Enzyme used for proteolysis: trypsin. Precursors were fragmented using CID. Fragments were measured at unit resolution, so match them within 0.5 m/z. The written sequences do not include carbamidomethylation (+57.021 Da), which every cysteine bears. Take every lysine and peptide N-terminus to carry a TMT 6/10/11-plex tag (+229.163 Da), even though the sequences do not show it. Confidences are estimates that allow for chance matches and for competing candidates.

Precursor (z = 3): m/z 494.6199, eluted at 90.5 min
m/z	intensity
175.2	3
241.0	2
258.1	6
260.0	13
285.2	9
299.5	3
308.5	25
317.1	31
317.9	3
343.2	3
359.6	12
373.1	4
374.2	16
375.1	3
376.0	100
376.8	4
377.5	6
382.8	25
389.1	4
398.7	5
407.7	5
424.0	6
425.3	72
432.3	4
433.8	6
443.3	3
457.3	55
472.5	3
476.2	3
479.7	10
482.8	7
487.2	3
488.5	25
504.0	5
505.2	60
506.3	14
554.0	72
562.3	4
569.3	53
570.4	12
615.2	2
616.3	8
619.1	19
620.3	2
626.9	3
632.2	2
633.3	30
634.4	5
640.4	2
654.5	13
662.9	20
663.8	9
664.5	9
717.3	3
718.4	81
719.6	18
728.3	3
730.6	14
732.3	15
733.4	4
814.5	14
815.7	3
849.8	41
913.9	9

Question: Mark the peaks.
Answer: 376.0 -> y1; 505.2 -> y2; 633.3 -> y3; 317.1 -> y3(2+); 382.8 -> y4(2+); 432.3 -> y5(2+); 619.1 -> b3; 718.4 -> b4; 359.6 -> b4(2+); 425.3 -> b5(2+); 554.0 -> b7(2+); 615.2 -> y3-H2O; 376.8 -> y1 M+1; 506.3 -> y2 M+1; 634.4 -> y3 M+1

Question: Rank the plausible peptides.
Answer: FLEVMQEK [99%]